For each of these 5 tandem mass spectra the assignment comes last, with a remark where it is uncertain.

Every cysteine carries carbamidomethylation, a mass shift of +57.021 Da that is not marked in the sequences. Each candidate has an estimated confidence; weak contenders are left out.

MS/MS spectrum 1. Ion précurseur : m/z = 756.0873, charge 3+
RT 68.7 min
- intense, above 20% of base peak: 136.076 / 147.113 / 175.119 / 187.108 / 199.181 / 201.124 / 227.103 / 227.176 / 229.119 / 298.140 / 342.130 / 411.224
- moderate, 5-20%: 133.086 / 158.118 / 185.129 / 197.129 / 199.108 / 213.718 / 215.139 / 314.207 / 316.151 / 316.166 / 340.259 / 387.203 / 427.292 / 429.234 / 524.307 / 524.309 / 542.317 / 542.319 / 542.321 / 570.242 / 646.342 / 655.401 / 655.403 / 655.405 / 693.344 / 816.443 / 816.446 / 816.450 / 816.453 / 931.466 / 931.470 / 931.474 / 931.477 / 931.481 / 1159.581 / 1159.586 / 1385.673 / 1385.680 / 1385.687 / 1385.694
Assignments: y1 +K (147.113), y5 (646.342), y7 +GL (816.446), y8 +N(+0.98) (931.474), y10 +DI (1159.586), y12 +PE (1385.680), y12^2 (693.344), b2 +DL (229.119), b3 +S (316.151), b4 +L (429.234), b5 +L (542.319), b6 +I (655.403), b3-H2O (298.140), b4-H2O (411.224), b5-H2O (524.307), a2 (201.124), int(PE-CO) (199.108), int(LL-CO) (199.181), int(PE) (227.103), int(LL) (227.176), int(LSL) (314.207), int(LLI) (340.259), int(PED) (342.130), int(LSLL) (427.292), int(PEDIN(+0.98)) (570.242)
Top candidate: DLSLLILLPEDIN(+0.98)GLEQLEK
Probability: 0.99
Theoretical neutral mass: 2265.2355 Da; Intensity explained: 61%; Bonds covered: 11 of 19; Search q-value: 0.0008; Measured neutral mass: 2265.240 Da; Order not fixed by the main ion series: D1-L2, P9-E10, D11-I12, G14-L15, E16-E19

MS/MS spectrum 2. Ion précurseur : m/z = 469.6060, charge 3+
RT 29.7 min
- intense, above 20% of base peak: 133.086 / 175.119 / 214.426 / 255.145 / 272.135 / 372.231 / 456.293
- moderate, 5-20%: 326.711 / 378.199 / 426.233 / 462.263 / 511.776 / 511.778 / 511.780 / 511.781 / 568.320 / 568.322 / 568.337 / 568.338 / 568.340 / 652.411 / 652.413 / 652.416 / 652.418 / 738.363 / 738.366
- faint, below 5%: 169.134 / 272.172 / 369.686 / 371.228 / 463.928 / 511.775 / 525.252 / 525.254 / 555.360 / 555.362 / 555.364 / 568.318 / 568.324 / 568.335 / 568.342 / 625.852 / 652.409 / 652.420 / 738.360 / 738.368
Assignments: y1 +R (175.119), y2 +P (272.172), y4 +AL (456.293), y5 +V (555.362), y6 +P (652.413), y6^2 (326.711), y10^2 (568.338), y11^2 +N(+0.98) (625.852), b2 +RN(+0.98) (272.135), b6^2 (378.199), b9^2 +PVA (511.778), b10^2 +L (568.320), y2-NH3 (255.145), b4-NH3 (525.252), b6-NH3 (738.363), b6-NH3^2 (369.686), parent-NH3^3 (463.928)
Top candidate: RN(+0.98)RNVNPVALPR
Probability: 0.95
Theoretical neutral mass: 1405.7902 Da; Intensity explained: 42%; Bonds covered: 8 of 11; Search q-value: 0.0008; Measured neutral mass: 1405.796 Da; Order not fixed by the main ion series: R3-N6

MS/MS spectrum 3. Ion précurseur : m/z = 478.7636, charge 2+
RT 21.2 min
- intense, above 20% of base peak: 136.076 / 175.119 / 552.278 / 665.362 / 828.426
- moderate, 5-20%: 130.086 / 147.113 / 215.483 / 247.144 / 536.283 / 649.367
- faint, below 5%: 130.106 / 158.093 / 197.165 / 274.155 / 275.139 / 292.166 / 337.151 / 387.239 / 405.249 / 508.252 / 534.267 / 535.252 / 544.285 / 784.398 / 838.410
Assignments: y1 +R (175.119), y4 +P(+15.99)TY (552.278), y5 +L (665.362), y6 +Y (828.426), b2 +KY (292.166), b3 +L (405.249), y1-NH3 (158.093), y4-H2O (534.267), y4-NH3 (535.252), b2-H2O (274.155), b2-NH3 (275.139), b3-H2O (387.239), immonium Y (136.076)
Top candidate: KYLP(+15.99)TYR
Probability: 0.60
Measured neutral mass: 955.513 Da

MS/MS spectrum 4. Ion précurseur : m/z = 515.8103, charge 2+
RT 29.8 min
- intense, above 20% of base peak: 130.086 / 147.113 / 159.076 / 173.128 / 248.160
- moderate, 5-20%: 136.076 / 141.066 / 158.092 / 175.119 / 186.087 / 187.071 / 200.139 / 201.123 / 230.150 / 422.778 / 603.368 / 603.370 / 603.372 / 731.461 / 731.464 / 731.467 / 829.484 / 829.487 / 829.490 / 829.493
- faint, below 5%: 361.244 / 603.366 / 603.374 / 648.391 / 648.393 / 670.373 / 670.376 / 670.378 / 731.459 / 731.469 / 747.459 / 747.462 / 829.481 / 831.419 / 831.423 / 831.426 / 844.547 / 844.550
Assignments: y1 +K (147.113), y2 +T (248.160), y3 +L (361.244), y5 +Q(+0.98)L (603.370), y6 +K (731.467), y7 +L (844.550), y7^2 (422.778), b2 +GE (187.071), b6 (670.378), y1-NH3 (130.086), y2-H2O (230.150), a2 (159.076)
Top candidate: GELKQ(+0.98)LLTK
Probability: 0.98
Theoretical neutral mass: 1029.6070 Da; Intensity explained: 37%; Bonds covered: 6 of 8; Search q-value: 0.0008; Measured neutral mass: 1029.606 Da; Order not fixed by the main ion series: G1-E2, Q5-L6

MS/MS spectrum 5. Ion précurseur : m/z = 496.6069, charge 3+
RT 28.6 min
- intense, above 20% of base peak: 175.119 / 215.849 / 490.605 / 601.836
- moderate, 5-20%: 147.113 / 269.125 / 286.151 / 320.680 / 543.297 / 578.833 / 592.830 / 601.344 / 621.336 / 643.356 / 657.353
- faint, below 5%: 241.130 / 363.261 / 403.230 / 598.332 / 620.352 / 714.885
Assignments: y1 +R (175.119), y3 +VQ(+0.98) (403.230), y5 +FA (621.336), y10^2 (601.836), b2 +RE (286.151), b5^2 +PTR (320.680), b9^2 (543.297), b10^2 +V (592.830), b11^2 +Q(+0.98) (657.353), b2-NH3 (269.125), parent-H2O^3 (490.605)
Top candidate: REPTRQVFAVQ(+0.98)R
Probability: 0.99
Theoretical neutral mass: 1486.8005 Da; Intensity explained: 58%; Bonds covered: 6 of 11; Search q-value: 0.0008; Measured neutral mass: 1486.799 Da; Order not fixed by the main ion series: R1-E2, P3-R5, Q6-V7, F8-A9

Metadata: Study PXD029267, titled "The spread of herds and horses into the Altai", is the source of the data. This sample is of Homo sapiens origin. Dental calculus demineralised in 0.5 M EDTA, reduced, alkylated, trypsin digested via FASP (Z samples) or SP3 (DA samples), C18 StageTip clean-up; nanoLC C18 HSS T3, data-dependent HCD top-12 on Q Exactive or Q Exactive HF. Protein digestion was performed with trypsin. Instrument | Q Exactive HF.